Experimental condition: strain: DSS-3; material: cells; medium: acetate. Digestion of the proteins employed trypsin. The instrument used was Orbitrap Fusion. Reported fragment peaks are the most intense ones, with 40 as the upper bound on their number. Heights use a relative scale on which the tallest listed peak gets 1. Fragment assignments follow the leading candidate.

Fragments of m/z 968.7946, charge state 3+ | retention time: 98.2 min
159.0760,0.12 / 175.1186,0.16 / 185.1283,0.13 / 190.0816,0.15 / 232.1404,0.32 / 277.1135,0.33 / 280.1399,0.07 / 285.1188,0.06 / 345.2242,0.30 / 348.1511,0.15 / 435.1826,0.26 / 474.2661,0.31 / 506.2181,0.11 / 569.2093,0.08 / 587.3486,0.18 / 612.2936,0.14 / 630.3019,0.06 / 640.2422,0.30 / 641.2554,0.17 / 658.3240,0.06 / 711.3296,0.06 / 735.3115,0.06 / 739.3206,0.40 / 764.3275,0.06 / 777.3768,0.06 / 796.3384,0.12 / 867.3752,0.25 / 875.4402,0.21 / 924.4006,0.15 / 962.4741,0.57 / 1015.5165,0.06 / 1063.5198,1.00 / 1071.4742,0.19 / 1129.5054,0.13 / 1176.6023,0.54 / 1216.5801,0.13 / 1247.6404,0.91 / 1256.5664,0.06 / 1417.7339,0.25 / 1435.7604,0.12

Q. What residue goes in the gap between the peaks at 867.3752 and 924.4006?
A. Gap: 57.0254 | Match: glycine (G) | Residue mass: 57.0215

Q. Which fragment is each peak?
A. 159.08 internal-GT | 175.12 y1 | 185.13 internal-IA | 232.14 y2 | 280.14 b3 | 345.22 y3 | 474.27 y4 | 569.21 b5 | 587.35 y5 | 735.31 b17-H2O^2 | 739.32 b7 | 796.34 b8 | 867.38 b9 | 875.44 y7 | 924.40 b10 | 962.47 y8 | 1063.52 y9 | 1071.47 b11 | 1176.60 y10 | 1247.64 y11 | 1417.73 y13

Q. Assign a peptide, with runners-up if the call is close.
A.
1. AAHC(+57.02)EAVGAGFGGGSGTGIAITSC(+57.02)QIELGR: very high